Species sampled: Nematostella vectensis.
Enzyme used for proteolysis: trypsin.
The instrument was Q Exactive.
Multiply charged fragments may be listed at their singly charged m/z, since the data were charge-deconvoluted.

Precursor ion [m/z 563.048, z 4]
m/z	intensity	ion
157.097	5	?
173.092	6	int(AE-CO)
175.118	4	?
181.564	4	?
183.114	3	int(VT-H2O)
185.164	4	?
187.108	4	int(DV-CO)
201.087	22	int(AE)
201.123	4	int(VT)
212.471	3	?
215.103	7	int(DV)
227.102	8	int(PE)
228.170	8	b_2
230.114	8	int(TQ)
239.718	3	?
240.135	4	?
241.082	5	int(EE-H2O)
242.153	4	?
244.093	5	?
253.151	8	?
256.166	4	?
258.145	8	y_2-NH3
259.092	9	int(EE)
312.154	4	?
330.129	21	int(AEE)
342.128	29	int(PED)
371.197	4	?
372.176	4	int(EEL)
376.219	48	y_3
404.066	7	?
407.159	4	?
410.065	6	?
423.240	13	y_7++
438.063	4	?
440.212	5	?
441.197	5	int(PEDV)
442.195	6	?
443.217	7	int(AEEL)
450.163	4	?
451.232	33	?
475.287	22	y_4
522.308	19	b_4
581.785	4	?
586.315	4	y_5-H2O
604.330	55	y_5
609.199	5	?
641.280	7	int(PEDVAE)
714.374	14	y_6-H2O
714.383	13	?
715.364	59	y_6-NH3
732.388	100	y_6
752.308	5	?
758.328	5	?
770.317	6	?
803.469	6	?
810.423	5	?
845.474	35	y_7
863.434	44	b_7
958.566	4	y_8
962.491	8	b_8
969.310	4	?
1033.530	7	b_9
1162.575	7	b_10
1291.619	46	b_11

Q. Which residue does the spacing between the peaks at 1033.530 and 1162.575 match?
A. The step is 129.045; glutamate (E) has residue mass 129.043 and matches it.

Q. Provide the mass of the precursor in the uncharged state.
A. That works out to 2248.163 Da: (m/z − 1.00728) × 4.

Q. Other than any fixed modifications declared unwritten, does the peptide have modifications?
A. Nope.

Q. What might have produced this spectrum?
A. VKFFPEDVAEELIQEVTQK, almost certain, 99%

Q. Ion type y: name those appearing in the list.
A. y3, y4, y5, y6, y7 and y8.

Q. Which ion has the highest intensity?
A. What appears at m/z 732.388 is y_6, namely the last 6 residues (QEVTQK), charge 1+.

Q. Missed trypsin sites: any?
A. 1, namely after K2.